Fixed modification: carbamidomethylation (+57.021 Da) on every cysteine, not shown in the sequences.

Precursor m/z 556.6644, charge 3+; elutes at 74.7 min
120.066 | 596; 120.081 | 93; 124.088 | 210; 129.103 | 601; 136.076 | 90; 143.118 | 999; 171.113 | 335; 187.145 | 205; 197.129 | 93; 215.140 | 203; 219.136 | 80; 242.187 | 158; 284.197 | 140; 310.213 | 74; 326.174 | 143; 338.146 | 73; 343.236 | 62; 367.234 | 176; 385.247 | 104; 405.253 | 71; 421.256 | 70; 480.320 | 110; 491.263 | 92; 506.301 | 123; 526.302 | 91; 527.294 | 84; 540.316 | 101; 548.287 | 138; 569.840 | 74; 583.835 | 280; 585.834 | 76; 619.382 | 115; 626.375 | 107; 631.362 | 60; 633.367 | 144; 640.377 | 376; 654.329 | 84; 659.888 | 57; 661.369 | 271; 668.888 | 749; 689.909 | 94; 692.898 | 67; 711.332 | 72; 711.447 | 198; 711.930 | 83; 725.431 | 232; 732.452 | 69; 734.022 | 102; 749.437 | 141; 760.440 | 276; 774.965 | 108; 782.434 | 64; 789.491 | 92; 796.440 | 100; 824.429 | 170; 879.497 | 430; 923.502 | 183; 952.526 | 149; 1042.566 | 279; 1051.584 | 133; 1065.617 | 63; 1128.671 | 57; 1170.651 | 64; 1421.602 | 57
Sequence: GILTLKYPIEHGIIT, 0.99
Modified residues: none | Monoisotopic mass: 1666.9658 Da | Termini: one end was not made by the enzyme | Order not shown by the fragments: G1-I2, I9-E10, G12-I14
Ions assigned: y1 (120.07) | Y immonium (136.08) | a2 (143.12) | b2 (171.11) | y2-H2O (215.14) | internal-LK (242.19) | b3 (284.20) | y6-H2O^2+ (326.17) | internal-TLK (343.24) | b4-H2O (367.23) | b4 (385.25) | internal-LKY (405.25) | internal-HGII (421.26) | b5-H2O (480.32) | internal-TLKY (506.30) | y5 (540.32) | y10^2+ (585.83) | b11^2+ (633.37) | y12^2+ (692.90) | y13^2+ (749.44) | b14^2+ (774.97) | y7 (782.43) | b7 (789.49) | y8 (879.50) | y9 (1042.57) | b10 (1128.67) | y10 (1170.65)

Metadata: Conditions of this sample: organism: Schmidingerella; strain: SPMC 176; material: shells; medium: artificial seawater with f/2 medium, fed Heterocapsa triquetra and Isochrysis galbana; extract: proteinase K then trypsin digest. The peptides come from proteins digested with trypsin. Fragmentation by HCD; spectra measured on Q Exactive.